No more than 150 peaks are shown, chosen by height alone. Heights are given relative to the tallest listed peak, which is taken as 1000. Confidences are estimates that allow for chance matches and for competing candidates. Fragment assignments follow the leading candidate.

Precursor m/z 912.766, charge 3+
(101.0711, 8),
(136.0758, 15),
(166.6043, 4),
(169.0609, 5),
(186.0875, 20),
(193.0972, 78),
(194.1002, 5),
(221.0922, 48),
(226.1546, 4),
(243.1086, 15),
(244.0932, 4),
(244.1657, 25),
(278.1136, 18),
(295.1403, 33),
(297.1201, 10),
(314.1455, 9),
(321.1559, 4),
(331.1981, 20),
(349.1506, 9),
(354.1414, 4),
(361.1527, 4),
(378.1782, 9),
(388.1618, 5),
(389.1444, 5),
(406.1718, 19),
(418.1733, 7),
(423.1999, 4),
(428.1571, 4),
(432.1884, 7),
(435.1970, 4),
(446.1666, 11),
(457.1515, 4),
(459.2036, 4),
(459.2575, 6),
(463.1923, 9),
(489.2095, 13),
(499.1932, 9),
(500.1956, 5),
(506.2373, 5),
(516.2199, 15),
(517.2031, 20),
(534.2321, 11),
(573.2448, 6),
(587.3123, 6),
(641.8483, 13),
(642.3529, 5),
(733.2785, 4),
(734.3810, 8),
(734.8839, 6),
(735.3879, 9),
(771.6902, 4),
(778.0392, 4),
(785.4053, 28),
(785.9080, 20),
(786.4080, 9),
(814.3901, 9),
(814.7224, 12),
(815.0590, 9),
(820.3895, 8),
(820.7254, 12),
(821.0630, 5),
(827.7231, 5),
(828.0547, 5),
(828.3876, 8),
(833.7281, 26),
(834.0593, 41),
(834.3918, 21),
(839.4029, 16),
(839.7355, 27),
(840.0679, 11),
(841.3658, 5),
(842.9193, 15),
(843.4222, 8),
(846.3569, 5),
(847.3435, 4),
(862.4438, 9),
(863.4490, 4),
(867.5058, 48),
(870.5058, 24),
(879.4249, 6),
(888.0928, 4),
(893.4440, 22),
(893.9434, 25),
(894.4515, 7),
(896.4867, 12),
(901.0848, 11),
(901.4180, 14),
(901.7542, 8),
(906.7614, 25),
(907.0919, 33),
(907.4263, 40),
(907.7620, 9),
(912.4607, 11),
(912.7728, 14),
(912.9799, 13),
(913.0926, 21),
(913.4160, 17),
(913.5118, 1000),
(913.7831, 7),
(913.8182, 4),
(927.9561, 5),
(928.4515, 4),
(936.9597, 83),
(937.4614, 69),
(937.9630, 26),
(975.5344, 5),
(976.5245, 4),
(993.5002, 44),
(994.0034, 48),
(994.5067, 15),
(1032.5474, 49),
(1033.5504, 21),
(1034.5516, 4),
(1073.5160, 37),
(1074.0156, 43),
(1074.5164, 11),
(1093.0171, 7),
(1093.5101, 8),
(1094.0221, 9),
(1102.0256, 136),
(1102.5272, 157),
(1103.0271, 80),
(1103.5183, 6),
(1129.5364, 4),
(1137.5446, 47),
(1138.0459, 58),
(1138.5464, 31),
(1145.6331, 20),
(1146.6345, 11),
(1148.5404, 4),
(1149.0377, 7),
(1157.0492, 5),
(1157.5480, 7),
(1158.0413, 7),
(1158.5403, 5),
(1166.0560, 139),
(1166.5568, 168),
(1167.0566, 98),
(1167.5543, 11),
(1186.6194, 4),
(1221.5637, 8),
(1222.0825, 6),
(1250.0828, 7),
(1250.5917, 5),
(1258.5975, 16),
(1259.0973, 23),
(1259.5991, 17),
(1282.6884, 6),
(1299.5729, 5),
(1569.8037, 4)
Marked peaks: imm Q 101.0711; imm Y 136.0758; GQ internal 186.0875; a2 193.0972; a2 isotope 194.1002; b2 221.0922; y2-H2O 226.1546; GQG internal 243.1086; y2 244.1657; b3 278.1136; GQGA internal 314.1455; y3 331.1981; YGQ internal 349.1506; C(cam)LS internal 361.1527; a4 378.1782; b4-H2O 388.1618; b4-NH3 389.1444; b4 406.1718; GC(cam)LS internal 418.1733; a5 435.1970; b5-NH3 446.1666; y4 459.2575; b5 463.1923; a6 506.2373; b6-H2O 516.2199; b6-NH3 517.2031; b6 534.2321; b7-H2O 573.2448; y5 587.3123; y11^2+ 641.8483; y11^2+ isotope 642.3529; b8-H2O 733.2785; y6 734.3810; y14^2+ 785.4053; y14^2+ isotope 785.9080; y14^2+ 2nd isotope 786.4080; y23^3+ 820.3895; y23^3+ isotope 820.7254; y23^3+ 2nd isotope 821.0630; y24^3+ 839.4029; y24^3+ isotope 839.7355; y24^3+ 2nd isotope 840.0679; y15^2+ 842.9193; y15^2+ isotope 843.4222; b9-H2O 846.3569; b9-NH3 847.3435; y7 862.4438; y7 isotope 863.4490; y16^2+ 893.4440; y16^2+ isotope 893.9434; y16^2+ 2nd isotope 894.4515; parent-H2O^3+ 906.7614; parent-H2O^3+ isotope 907.0919; parent-H2O^3+ 2nd isotope 907.4263; parent-H2O^3+ 3rd isotope 907.7620; y17-H2O^2+ 927.9561; y17-H2O^2+ isotope 928.4515; y17^2+ 936.9597; y17^2+ isotope 937.4614; y17^2+ 2nd isotope 937.9630; y8 975.5344; y18^2+ 993.5002; y18^2+ isotope 994.0034; y18^2+ 2nd isotope 994.5067; y9 1032.5474; y9 isotope 1033.5504; y9 2nd isotope 1034.5516; y19^2+ 1073.5160; y19^2+ isotope 1074.0156; y19^2+ 2nd isotope 1074.5164; y20-H2O^2+ 1093.0171; y20-H2O^2+ isotope 1093.5101; y20^2+ 1102.0256; y20^2+ isotope 1102.5272; y20^2+ 2nd isotope 1103.0271; y21^2+ 1137.5446; y21^2+ isotope 1138.0459; y21^2+ 2nd isotope 1138.5464; y10 1145.6331; y10 isotope 1146.6345; y22-H2O^2+ 1157.0492; y22-H2O^2+ isotope 1157.5480; y22-H2O^2+ 2nd isotope 1158.0413; y22-H2O^2+ 3rd isotope 1158.5403; y22^2+ 1166.0560; y22^2+ isotope 1166.5568; y22^2+ 2nd isotope 1167.0566; y22^2+ 3rd isotope 1167.5543; y23-NH3^2+ 1221.5637; y24-NH3^2+ 1250.0828; y24-NH3^2+ isotope 1250.5917; y24^2+ 1258.5975; y24^2+ isotope 1259.0973; y24^2+ 2nd isotope 1259.5991; y11 1282.6884; y14 1569.8037
ID: GYGQGAGC(cam)LSTDTGEHLGLQFQQSPK (prob. 99%)
Elemental formula: C116H178N34O41S
Theoretical neutral mass: 2735.2609 Da
Neutral mass: 2735.276 Da
Order taken from the database: G1-Y2, T13-E15, P25-K26

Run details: Derived from Homo sapiens. Sample conditions: clinical group: histologically normal; time: adult; material: heart; extract: basic reversed-phase peptide fractionation; method: basic reversed-phase fractionation, LTQ Orbitrap Velos; fraction: 08. These are HCD spectra.